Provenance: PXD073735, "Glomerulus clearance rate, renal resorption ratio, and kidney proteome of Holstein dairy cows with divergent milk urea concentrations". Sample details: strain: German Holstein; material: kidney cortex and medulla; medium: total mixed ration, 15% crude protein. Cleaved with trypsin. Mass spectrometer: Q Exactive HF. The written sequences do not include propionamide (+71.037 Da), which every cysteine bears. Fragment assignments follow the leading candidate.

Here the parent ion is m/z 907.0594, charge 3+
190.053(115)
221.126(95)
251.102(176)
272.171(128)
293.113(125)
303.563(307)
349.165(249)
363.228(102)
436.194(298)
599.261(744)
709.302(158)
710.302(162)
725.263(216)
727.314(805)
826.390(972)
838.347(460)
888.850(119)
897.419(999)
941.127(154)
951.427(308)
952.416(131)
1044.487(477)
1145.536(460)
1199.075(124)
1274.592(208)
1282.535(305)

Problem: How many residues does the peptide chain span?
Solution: It contains 22 residues.

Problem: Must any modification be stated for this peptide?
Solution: No, nothing to report.

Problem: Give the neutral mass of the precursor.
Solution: First m/z − 1.00728, then × 3: 2718.156 Da.

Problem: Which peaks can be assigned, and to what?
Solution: 349.165: y2, 436.194: y3, 599.261: y4, 727.314: y5, 826.390: y6, 897.419: y7, 1044.487: y8, 1145.536: y9, 1274.592: y10, 725.263: b6, 838.347: b7, 951.427: b8, 1282.535: b11, 709.302: y5-H2O, 710.302: y5-NH3, 251.102: internal YS, 293.113: internal YE

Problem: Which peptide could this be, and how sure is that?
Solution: GNDDHWIIDTDYETFAVQYSCR
Probability: 99%

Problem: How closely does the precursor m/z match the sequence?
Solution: Theoretical m/z = 907.0625, thus error = -3.4 ppm.

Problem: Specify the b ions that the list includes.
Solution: b6, b7, b8 and b11.

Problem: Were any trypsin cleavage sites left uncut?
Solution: No missed sites.

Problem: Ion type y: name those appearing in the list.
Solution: y2, y3, y4, y5, y6, y7, y8, y9 and y10.